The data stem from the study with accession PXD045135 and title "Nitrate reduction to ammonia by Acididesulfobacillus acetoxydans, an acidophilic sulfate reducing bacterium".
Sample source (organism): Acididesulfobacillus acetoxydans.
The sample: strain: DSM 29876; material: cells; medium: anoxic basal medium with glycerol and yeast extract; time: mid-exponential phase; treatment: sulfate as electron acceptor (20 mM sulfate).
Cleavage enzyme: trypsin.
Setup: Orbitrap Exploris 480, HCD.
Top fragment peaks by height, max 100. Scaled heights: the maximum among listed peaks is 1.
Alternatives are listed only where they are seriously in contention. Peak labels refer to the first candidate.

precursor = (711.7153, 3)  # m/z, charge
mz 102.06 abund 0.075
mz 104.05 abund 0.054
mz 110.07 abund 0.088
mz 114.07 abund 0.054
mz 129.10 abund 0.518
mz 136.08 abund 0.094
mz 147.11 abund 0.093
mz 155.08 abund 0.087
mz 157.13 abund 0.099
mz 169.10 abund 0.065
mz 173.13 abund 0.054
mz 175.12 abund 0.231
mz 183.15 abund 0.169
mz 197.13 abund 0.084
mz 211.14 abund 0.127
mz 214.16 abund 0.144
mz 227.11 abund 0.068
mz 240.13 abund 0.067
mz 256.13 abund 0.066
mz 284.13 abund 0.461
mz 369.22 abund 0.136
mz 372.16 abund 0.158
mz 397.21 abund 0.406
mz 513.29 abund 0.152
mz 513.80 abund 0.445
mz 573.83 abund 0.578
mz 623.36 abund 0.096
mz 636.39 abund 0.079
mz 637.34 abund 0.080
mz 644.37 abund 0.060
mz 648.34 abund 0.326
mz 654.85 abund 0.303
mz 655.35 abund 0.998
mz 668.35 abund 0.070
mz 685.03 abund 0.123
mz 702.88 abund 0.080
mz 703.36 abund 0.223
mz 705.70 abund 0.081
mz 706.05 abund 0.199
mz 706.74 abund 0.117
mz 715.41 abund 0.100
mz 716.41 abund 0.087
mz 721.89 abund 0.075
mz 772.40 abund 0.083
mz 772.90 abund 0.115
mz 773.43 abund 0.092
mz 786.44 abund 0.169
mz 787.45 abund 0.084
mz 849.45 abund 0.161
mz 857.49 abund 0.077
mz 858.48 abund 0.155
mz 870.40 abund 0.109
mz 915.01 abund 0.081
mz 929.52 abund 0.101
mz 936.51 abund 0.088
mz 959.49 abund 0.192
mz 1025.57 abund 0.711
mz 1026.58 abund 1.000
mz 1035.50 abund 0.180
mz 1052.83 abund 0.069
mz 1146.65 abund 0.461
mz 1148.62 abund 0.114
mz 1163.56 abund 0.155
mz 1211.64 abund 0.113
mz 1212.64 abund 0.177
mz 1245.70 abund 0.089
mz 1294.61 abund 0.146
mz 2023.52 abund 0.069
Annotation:
175.12  y1 +R
636.39  y5
773.43  y6 +H
936.51  y7 +Y
1146.65  y9 +PI
573.83  y9^2
1245.70  y10 +V
623.36  y10^2
715.41  y12^2 +AI
372.16  b3-NH3
870.40  b8-H2O
214.16  a2
705.70  prec-H2O^3
706.05  prec-NH3^3
102.06  imm E
104.05  imm M
110.07  imm H
136.08  imm Y
Shortlist:
* QIM(+15.99)EDAAIVPIYHSKVFR 0.90
Mods: oxidation on M3; Formula: C97H153N25O27S; Calculated monoisotopic mass: 2132.1088 Da; Error: +7.1 ppm; Intensity explained: 23%; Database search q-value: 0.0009; Measured neutral mass: 2132.124 Da; Order taken from the database: Q1-A6, A7-I8, P10-I11, S14-F17
Another precursor seems to contribute: IPGEPAAAAQELVR [z=2] - b2 211.14, b4 397.21, y5 644.37, y8 857.49, y10 1025.57, y12 1211.64